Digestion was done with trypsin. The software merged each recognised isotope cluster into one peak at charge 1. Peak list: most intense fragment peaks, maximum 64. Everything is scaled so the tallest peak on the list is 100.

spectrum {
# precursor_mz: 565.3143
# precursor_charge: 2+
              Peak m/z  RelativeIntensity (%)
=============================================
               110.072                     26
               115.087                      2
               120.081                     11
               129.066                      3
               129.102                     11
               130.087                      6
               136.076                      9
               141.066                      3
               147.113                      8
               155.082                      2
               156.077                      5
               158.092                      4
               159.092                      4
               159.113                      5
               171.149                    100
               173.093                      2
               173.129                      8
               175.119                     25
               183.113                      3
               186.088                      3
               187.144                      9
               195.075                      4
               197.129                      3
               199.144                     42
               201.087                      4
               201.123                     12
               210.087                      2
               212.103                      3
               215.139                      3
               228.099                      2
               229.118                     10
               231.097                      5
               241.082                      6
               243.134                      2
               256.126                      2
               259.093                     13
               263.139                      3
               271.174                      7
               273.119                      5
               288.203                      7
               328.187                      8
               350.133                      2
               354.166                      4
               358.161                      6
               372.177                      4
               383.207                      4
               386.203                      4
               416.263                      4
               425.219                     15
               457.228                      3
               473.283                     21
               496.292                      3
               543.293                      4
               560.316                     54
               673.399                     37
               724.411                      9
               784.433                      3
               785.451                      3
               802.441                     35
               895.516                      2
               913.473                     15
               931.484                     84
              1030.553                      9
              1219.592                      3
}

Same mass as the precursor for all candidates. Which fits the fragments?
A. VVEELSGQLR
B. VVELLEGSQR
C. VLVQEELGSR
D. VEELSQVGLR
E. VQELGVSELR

The answer is A, VVEELSGQLR. The matched b and y ions number 12 for A, 6 for B, 2 for C, 5 for D and 3 for E.

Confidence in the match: firm
Fragment annotation: 171.149 a2 | 931.484 y8 | 560.316 y5 | 199.144 b2 | 673.399 y6 | 802.441 y7 | 175.119 y1 | 473.283 y4 | 913.473 y8-H2O | 259.093 int EE | 201.123 int LS | 229.118 int VE | 1030.553 y9 | 173.129 int LS-CO | 328.187 b3 | 271.174 y2-NH3 | 288.203 y2 | 358.161 int VEE | 241.082 int EE-H2O | 273.119 int SGQ | 231.097 int EE-CO | 416.263 y3 | 158.092 y1-NH3 | 372.177 int EEL | 543.293 y5-NH3 | 354.166 int EEL-H2O | 386.203 int LSGQ | 784.433 y7-H2O | 215.139 int EL-CO | 457.228 b4 | 186.088 int GQ | 183.113 int LS-H2O | 243.134 int EL